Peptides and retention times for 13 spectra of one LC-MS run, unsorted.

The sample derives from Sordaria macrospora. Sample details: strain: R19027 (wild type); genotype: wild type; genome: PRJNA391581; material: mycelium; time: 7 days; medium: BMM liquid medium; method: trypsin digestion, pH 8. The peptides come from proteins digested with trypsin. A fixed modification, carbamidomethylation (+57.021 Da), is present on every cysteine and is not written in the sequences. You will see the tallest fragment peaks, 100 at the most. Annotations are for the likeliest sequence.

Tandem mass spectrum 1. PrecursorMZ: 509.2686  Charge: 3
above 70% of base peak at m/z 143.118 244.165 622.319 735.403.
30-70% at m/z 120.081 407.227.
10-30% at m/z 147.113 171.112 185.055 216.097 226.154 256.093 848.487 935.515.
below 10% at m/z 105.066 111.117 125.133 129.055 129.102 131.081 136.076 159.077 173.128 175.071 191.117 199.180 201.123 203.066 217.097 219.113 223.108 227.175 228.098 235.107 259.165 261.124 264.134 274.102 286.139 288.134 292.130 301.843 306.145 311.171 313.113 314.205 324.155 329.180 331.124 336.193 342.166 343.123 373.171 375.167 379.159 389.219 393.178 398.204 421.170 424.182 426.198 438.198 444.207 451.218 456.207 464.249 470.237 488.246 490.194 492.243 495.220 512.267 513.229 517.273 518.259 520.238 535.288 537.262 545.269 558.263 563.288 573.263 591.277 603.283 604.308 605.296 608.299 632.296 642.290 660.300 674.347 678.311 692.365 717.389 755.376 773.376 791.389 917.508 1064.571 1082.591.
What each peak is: 147.113: y1; 244.165: y2; 407.227: y3; 535.288: y4; 622.319: y5; 735.403: y6; 848.487: y7; 935.515: y8; 1082.591: y9; 171.112: b2; 286.139: b3; 373.171: b4; 444.207: b5; 591.277: b6; 678.311: b7; 791.389: b8; 129.102: y1-H2O; 226.154: y2-H2O; 389.219: y3-H2O; 517.273: y4-H2O; 518.259: y4-NH3; 604.308: y5-H2O; 605.296: y5-NH3; 717.389: y6-H2O; 917.508: y8-H2O; 1064.571: y9-H2O; 426.198: b5-H2O; 573.263: b6-H2O; 660.300: b7-H2O; 773.376: b8-H2O; 143.118: a2; 131.081: int. SA-CO; 159.077: int. SA; 173.128: int. SL-CO; 175.071: int. DS-CO; 185.055: int. DS-H2O; 191.117: int. AF-CO; 199.180: int. LL-CO; 201.123: int. SL; 203.066: int. DS; 216.097: int. SQ; 217.097: int. FS-H2O; 219.113: int. AF; 227.175: int. LL; 235.107: int. FS; 256.093: int. DSA-H2O; 261.124: int. YP; 264.134: int. QY-CO; 274.102: int. DSA; 288.134: int. SAF-H2O; 292.130: int. QY; 306.145: int. SAF; 311.171: int. LSQ-H2O; 314.205: int. SLL; 329.180: int. LSQ; 379.159: int. SQY; 393.178: int. SAFS; 421.170: int. DSAF; 492.243: int. LSQY; 120.081: immonium F; 136.076: immonium Y
Possible identities:
1) GLDSAFSLLSQYPK	99%
Recorded at 78.8 min

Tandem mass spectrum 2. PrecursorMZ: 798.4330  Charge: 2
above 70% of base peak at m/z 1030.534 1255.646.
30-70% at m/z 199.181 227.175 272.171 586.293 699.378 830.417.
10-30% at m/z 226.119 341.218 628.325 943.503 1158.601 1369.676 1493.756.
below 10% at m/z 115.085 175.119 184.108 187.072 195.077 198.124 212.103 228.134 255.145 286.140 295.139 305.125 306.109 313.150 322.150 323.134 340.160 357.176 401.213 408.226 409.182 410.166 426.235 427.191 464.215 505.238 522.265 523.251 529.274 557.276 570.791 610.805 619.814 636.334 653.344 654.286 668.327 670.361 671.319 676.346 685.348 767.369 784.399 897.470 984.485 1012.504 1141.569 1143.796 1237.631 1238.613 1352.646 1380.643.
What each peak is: 175.119: y1; 272.171: y2; 401.213: y3; 529.274: y4; 586.293: y5; 699.378: y6; 830.417: y7; 943.503: y8; 1030.534: y9; 1158.601: y10; 1255.646: y11; 628.325: y11++; 1369.676: y12; 685.348: y12++; 227.175: b2; 341.218: b3; 255.145: y2-NH3; 1141.569: y10-NH3; 570.791: y10-H2O++; 1237.631: y11-H2O; 1238.613: y11-NH3; 619.814: y11-NH3++; 676.346: y12-H2O++; 636.334: b6-NH3; 199.181: a2; 184.108: int. NP-CO; 198.124: int. PQ-CO; 212.103: int. NP; 226.119: int. PQ; 228.134: int. IN; 295.139: int. PQS-H2O; 313.150: int. PQS; 340.160: int. NPQ; 426.235: int. PQSL; 427.191: int. NPQS; 557.276: int. PQSLM; 670.361: int. PQSLML
Possible identities:
1) LINPQSLMLGQEPR	99%
Recorded at 65.3 min

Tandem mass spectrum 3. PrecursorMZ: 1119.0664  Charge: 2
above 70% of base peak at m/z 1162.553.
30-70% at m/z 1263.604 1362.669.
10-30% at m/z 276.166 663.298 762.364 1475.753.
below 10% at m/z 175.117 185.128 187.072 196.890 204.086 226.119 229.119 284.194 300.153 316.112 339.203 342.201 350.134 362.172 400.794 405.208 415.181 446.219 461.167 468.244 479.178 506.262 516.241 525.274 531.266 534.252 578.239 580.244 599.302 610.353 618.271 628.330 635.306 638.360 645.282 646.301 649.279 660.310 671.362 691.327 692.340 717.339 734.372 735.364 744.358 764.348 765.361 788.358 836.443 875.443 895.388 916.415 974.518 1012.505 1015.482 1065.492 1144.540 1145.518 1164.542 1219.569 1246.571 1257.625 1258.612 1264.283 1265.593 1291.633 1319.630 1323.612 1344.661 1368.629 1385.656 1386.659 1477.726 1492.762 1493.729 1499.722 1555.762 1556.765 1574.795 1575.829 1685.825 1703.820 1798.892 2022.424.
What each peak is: 175.117: y1; 276.166: y2; 764.348: y7; 895.388: y8; 1065.492: y10; 1162.553: y11; 1263.604: y12; 1362.669: y13; 1475.753: y14; 185.128: b2; 405.208: b4; 534.252: b5; 663.298: b6; 762.364: b7; 875.443: b8; 974.518: b9; 1574.795: b15; 1144.540: y11-H2O; 1145.518: y11-NH3; 1246.571: y12-NH3; 1344.661: y13-H2O; 1685.825: y16-H2O; 516.241: b5-H2O; 645.282: b6-H2O; 744.358: b7-H2O; 506.262: a5; 734.372: a7; 187.072: int. GE; 229.119: int. EV; 316.112: int. GEE; 342.201: int. EVI; 350.134: int. YGE; 415.181: int. GEEV; 479.178: int. YGEE
Possible identities:
1) ALYGEEVIVTPGIMTGNTDTR	90%
Recorded at 72.7 min

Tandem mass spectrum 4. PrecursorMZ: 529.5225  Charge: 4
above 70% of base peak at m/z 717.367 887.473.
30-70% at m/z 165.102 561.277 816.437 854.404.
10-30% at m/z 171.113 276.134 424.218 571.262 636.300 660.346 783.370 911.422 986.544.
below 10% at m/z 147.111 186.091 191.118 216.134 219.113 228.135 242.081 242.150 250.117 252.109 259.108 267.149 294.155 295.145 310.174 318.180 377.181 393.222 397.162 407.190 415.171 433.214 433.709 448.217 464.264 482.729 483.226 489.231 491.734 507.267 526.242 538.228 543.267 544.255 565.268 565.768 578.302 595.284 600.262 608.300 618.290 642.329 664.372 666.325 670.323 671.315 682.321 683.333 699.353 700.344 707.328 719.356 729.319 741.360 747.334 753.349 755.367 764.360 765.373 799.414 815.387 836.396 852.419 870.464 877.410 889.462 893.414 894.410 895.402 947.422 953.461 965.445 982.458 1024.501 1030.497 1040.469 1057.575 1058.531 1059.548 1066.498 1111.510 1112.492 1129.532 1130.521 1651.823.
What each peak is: 147.111: y1; 310.174: y2; 424.218: y3; 561.277: y4; 660.346: y5; 717.367: y6; 816.437: y7; 887.473: y8; 986.544: y9; 1057.575: y10; 276.134: b2; 377.181: b3; 764.360: b7; 911.422: b8; 1129.532: b10; 565.268: b10++; 407.190: y3-NH3; 543.267: y4-H2O; 544.255: y4-NH3; 700.344: y6-NH3; 799.414: y7-NH3; 259.108: b2-NH3; 747.334: b7-NH3; 893.414: b8-H2O; 1111.510: b10-H2O; 1112.492: b10-NH3; 719.356: b14-H2O++; 171.113: int. AV; 191.118: int. FA-CO; 216.134: int. SK; 219.113: int. FA; 228.135: int. AVG; 242.150: int. AVA; 252.109: int. HN; 267.149: int. FF-CO; 294.155: int. GVH; 295.145: int. FF; 318.180: int. FAV; 393.222: int. VGVH; 415.171: int. HNY; 448.217: int. KGDF
Possible identities:
1) FQTSKGDFFAVAVGVHNYK	99%
Recorded at 49.3 min

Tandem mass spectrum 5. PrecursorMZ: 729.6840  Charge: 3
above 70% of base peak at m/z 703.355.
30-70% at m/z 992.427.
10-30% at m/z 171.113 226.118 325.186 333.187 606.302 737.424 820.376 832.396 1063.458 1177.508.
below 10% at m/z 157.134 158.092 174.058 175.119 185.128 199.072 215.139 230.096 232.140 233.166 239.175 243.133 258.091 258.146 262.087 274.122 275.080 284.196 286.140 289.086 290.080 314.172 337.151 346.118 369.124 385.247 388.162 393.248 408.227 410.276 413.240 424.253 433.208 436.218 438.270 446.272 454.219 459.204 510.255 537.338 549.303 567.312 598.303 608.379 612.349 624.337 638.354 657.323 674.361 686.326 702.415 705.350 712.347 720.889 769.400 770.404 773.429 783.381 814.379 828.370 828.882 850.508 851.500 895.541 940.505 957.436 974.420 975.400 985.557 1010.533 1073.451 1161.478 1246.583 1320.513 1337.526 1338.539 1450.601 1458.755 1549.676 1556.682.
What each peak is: 175.119: y1; 232.140: y2; 333.187: y3; 446.272: y4; 606.302: y5; 703.355: y6; 832.396: y7; 992.427: y8; 1063.458: y9; 1177.508: y10; 1337.526: y11; 1549.676: y13; 171.113: b2; 284.196: b3; 413.240: b4; 638.354: b6; 737.424: b7; 850.508: b8; 1010.533: b9; 158.092: y1-NH3; 686.326: y6-NH3; 814.379: y7-H2O; 974.420: y8-H2O; 975.400: y8-NH3; 1320.513: y11-NH3; 385.247: a4; 157.134: int. AI-CO; 185.128: int. AI; 215.139: int. LT; 226.118: int. PQ; 230.096: int. PC-CO; 243.133: int. IE; 258.091: int. PC; 262.087: int. CE-CO; 274.122: int. IC; 275.080: int. CN; 290.080: int. CE; 314.172: int. AIE; 325.186: int. PQV; 346.118: int. CNA; 388.162: int. ICN; 438.270: int. PQVI; 459.204: int. ICNA; 598.303: int. PQVIC; 712.347: int. PQVICN; 1338.539: y11 13C
Possible identities:
1) VAIEPQVICNACEPCLTGR	99%
Recorded at 60.2 min

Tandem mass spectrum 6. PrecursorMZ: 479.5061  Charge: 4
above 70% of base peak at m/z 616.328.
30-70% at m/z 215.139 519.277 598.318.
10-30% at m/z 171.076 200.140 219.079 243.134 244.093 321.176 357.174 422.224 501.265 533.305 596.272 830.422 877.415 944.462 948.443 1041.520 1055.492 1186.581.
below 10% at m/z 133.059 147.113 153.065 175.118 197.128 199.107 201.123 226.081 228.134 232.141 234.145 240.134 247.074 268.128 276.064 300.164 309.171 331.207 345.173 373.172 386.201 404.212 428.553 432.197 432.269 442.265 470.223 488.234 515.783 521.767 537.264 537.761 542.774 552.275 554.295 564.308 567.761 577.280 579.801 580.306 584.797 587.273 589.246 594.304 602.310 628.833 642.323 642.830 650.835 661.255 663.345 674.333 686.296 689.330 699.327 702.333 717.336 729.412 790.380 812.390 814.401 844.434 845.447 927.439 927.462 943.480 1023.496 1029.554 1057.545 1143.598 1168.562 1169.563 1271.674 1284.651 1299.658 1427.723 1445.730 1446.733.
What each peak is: 147.113: y1; 234.145: y2; 321.176: y3; 422.224: y4; 519.277: y5; 616.328: y6; 729.412: y7; 844.434: y8; 1445.730: y13; 243.134: b2; 357.174: b3; 943.480: b8; 1186.581: b10; 1299.658: b11; 404.212: y4-H2O; 501.265: y5-H2O; 598.318: y6-H2O; 542.774: y10-NH3++; 1427.723: y13-H2O; 1168.562: b10-H2O; 1169.563: b10-NH3; 584.797: b10-H2O++; 215.139: a2; 1271.674: a11; 199.107: int. PT; 200.140: int. NI-CO; 226.081: int. EN-H2O; 228.134: int. NI; 244.093: int. EN; 373.172: int. EKD; 470.223: int. PPTSS; 1446.733: y13 13C
Possible identities:
1) LENIKSEEKDIPPTSSK	99%
Probably co-isolated: DMGGEASTHEFTR (3+, m/z 479.87): 175.118: y1; 247.074: b2; 552.275: y4; 689.330: y5; 790.380: y6; 877.415: y7
Recorded at 19.0 min

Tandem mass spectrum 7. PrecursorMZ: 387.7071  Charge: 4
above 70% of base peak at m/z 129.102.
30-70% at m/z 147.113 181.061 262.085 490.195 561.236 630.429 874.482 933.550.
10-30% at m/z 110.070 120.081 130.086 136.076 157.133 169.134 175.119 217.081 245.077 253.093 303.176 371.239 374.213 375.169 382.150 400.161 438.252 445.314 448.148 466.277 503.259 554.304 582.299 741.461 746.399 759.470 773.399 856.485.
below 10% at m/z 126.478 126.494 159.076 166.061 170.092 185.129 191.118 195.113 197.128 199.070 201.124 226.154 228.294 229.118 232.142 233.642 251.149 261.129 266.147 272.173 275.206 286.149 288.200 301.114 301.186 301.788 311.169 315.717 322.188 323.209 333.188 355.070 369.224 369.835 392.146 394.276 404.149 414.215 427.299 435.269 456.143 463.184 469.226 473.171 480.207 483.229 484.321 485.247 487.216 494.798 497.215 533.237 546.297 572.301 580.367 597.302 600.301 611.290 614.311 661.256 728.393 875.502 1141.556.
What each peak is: 147.113: y1; 275.206: y2; 445.314: y4; 630.429: y6; 315.717: y6++; 759.470: y7; 262.085: b2; 375.169: b3; 490.195: b4; 561.236: b5; 129.102: y1-H2O; 130.086: y1-NH3; 427.299: y4-H2O; 741.461: y7-H2O; 856.485: y8-H2O; 311.169: b3-CH4SO; 473.171: b4-NH3; 533.237: a5
Possible identities:
1) NM(ox)IDAIDEGKGLKK	99%
Probably co-isolated: GRGDPVLPPPR (3+, m/z 387.56): 175.119: y1; 272.173: y2; 369.224: y3; 466.277: y4; 483.229: b5; 582.299: b6
Recorded at 17.1 min

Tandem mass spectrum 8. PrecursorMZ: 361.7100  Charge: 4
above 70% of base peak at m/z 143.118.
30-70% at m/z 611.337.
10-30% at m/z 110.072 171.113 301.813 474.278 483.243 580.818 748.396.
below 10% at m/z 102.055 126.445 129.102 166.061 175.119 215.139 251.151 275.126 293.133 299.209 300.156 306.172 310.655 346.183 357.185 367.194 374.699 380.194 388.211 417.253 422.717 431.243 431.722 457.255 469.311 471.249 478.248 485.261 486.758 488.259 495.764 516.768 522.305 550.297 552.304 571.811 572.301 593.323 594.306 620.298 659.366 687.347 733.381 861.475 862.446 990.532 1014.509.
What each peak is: 417.253: y3; 474.278: y4; 611.337: y5; 306.172: y5++; 748.396: y6; 374.699: y6++; 861.475: y7; 431.243: y7++; 495.764: y8++; 552.304: y9++; 580.818: y10++; 171.113: b2; 129.102: y1-H2O; 457.255: y4-NH3; 594.306: y5-NH3; 486.758: y8-H2O++; 571.811: y10-H2O++; 572.301: y10-NH3++; 143.118: a2; 251.151: int. IH; 275.126: int. HH; 300.156: int. GLE; 380.194: int. EIH; 388.211: int. IHH; 102.055: immonium E; 110.072: immonium H
Possible identities:
1) GIIGLEIHHGNRK	99%
Recorded at 14.7 min

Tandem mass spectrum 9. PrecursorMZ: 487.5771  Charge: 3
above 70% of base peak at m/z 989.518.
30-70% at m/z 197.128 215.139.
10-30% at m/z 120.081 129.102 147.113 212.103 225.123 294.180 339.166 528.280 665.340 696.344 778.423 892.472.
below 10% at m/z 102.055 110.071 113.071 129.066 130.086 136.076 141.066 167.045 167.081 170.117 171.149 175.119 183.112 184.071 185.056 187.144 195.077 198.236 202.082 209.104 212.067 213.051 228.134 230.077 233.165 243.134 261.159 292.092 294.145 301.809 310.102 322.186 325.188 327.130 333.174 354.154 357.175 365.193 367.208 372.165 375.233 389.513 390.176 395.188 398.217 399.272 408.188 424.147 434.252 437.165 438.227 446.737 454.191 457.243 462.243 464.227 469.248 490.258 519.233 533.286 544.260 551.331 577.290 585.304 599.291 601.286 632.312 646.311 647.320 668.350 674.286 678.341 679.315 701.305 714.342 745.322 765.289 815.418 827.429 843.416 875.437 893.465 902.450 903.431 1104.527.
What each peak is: 147.113: y1; 294.180: y2; 457.243: y3; 528.280: y4; 665.340: y5; 333.174: y5++; 778.423: y6; 892.472: y7; 446.737: y7++; 989.518: y8; 243.134: b2; 357.175: b3; 129.102: y1-H2O; 130.086: y1-NH3; 875.437: y7-NH3; 438.227: y7-NH3++; 544.260: y9-NH3++; 601.286: y10-NH3++; 225.123: b2-H2O; 339.166: b3-H2O; 454.191: b4-H2O; 102.055: a1; 215.139: a2; 202.082: int. ND-CO; 209.104: int. HA; 212.103: int. PN; 228.134: int. LN; 230.077: int. ND; 322.186: int. IHA; 325.188: int. PNI; 327.130: int. NDP; 365.193: int. NIH; 372.165: int. HAY; 462.243: int. PNIH; 519.233: int. HAYF; 533.286: int. PNIHA; 696.344: int. PNIHAY; 110.071: immonium H; 120.081: immonium F; 136.076: immonium Y
Possible identities:
1) ELNDPNIHAYFK	99%
Recorded at 41.4 min

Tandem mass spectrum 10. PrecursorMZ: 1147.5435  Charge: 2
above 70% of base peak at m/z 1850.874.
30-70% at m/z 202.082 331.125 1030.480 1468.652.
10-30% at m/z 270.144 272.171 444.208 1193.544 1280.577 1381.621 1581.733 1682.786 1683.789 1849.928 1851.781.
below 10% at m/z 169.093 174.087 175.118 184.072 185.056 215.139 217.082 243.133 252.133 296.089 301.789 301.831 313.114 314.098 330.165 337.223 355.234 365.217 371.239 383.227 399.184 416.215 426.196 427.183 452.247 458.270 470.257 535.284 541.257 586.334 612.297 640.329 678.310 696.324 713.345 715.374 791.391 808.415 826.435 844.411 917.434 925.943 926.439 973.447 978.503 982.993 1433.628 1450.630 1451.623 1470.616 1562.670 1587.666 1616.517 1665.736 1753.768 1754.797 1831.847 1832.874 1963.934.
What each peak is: 175.118: y1; 272.171: y2; 371.239: y3; 458.270: y4; 586.334: y5; 715.374: y6; 844.411: y7; 973.447: y8; 1030.480: y9; 1193.544: y10; 1280.577: y11; 1381.621: y12; 1468.652: y13; 1581.733: y14; 1682.786: y15; 1850.874: y17; 925.943: y17++; 1963.934: y18; 202.082: b2; 331.125: b3; 444.208: b4; 541.257: b5; 612.297: b6; 713.345: b7; 826.435: b8; 1450.630: y13-H2O; 1451.623: y13-NH3; 1665.736: y15-NH3; 1832.874: y17-H2O; 917.434: y17-NH3++; 184.072: b2-H2O; 185.056: b2-NH3; 313.114: b3-H2O; 314.098: b3-NH3; 426.196: b4-H2O; 427.183: b4-NH3; 696.324: b7-NH3; 808.415: b8-H2O; 1433.628: b14-NH3; 1562.670: b15-NH3; 174.087: a2; 416.215: a4; 215.139: int. TL; 217.082: int. SE; 243.133: int. EL; 252.133: int. PAT-H2O; 270.144: int. PAT; 330.165: int. SEL; 383.227: int. LPAT; 470.257: int. PATLS; 1683.789: y15 13C
Possible identities:
1) NSELPATLSTSYGEEEQSVPR	99%
Recorded at 52.8 min

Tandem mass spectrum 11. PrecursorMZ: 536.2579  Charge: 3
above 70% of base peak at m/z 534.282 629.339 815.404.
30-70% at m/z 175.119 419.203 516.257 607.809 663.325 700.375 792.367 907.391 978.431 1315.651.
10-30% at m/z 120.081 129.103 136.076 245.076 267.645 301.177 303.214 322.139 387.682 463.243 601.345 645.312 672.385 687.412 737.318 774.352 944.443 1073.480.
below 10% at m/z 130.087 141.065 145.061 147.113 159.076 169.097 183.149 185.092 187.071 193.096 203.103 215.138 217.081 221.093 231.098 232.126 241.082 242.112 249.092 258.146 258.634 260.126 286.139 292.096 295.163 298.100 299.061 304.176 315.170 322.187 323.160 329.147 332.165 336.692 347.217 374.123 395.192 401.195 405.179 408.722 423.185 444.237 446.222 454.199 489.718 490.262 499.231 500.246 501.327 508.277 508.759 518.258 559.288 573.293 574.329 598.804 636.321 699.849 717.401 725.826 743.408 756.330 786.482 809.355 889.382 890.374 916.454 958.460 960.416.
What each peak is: 175.119: y1; 303.214: y2; 463.243: y3; 232.126: y3++; 534.282: y4; 267.645: y4++; 663.325: y5; 332.165: y5++; 792.367: y6; 907.391: y7; 454.199: y7++; 978.431: y8; 489.718: y8++; 304.176: b2; 419.203: b3; 516.257: b4; 258.634: b4++; 629.339: b5; 315.170: b5++; 700.375: b6; 815.404: b7; 944.443: b8; 1073.480: b9; 446.222: y3-NH3; 645.312: y5-H2O; 323.160: y5-H2O++; 774.352: y6-H2O; 387.682: y6-H2O++; 889.382: y7-H2O; 890.374: y7-NH3; 960.416: y8-H2O; 401.195: b3-H2O; 499.231: b4-NH3; 601.345: a5; 672.385: a6; 916.454: a8; 159.076: int. AD-CO; 187.071: int. AD; 217.081: int. DE-CO; 245.076: int. DE; 120.081: immonium F
Possible identities:
1) FRDPLADEEACKR	99%
Recorded at 21.8 min

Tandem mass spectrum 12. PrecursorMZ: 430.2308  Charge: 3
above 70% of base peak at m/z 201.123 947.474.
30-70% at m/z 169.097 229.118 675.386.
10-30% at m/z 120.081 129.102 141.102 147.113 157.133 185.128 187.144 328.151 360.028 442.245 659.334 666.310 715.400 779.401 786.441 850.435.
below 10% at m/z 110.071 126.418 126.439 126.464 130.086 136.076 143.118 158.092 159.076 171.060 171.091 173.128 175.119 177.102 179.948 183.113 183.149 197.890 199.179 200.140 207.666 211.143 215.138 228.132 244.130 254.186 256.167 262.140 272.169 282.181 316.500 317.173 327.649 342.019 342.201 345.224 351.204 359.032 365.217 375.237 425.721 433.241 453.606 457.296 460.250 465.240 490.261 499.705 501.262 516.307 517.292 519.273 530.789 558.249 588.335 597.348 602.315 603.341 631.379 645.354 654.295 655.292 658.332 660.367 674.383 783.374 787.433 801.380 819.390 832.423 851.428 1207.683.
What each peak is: 147.113: y1; 262.140: y2; 519.273: y4; 666.310: y5; 779.401: y6; 850.435: y7; 425.721: y7++; 947.474: y8; 316.500: y8+++; 530.789: y9++; 229.118: b2; 342.201: b3; 129.102: y1-H2O; 130.086: y1-NH3; 244.130: y2-H2O; 501.262: y4-H2O; 602.315: y5-CH4SO; 715.400: y6-CH4SO; 786.441: y7-CH4SO; 832.423: y7-H2O; 465.240: y8-H2O++; 201.123: a2; 141.102: int. PA-CO; 169.097: int. PA; 183.149: int. IP-CO; 211.143: int. IP; 282.181: int. IPA
Possible identities:
1) DLIPAIM(ox)EKDK	99%
Probably co-isolated: ALALDSLR (2+, m/z 429.76): 175.119: y1; 185.128: b2; 256.167: b3; 375.237: y3; 490.261: y4; 674.383: y6
Recorded at 40.6 min

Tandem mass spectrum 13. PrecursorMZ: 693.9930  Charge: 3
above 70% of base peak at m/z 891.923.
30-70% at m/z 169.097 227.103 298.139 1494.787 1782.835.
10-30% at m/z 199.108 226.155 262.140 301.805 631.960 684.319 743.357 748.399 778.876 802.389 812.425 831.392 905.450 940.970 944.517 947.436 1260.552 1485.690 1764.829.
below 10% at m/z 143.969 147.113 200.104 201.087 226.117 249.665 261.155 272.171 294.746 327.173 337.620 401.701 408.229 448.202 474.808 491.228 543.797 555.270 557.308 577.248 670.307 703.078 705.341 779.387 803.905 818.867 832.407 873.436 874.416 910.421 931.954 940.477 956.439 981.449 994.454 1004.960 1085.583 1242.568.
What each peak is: 147.113: y1; 262.140: y2; 448.202: y4; 577.248: y5; 705.341: y6; 802.389: y7; 401.701: y7++; 873.436: y8; 1260.552: y11; 1485.690: y13; 743.357: y13++; 778.876: y14++; 1782.835: y16; 891.923: y16++; 956.439: y17++; 1004.960: y18++; 169.097: b2; 298.139: b3; 1242.568: y11-H2O; 1764.829: y16-H2O; 947.436: y17-H2O++; 199.108: int. PE-CO; 201.087: int. EA; 226.155: int. PK; 227.103: int. PE; 684.319: int. PKEEEA
Possible identities:
1) APEPEAPKEEEAPKEGEDK	99%
Recorded at 10.1 min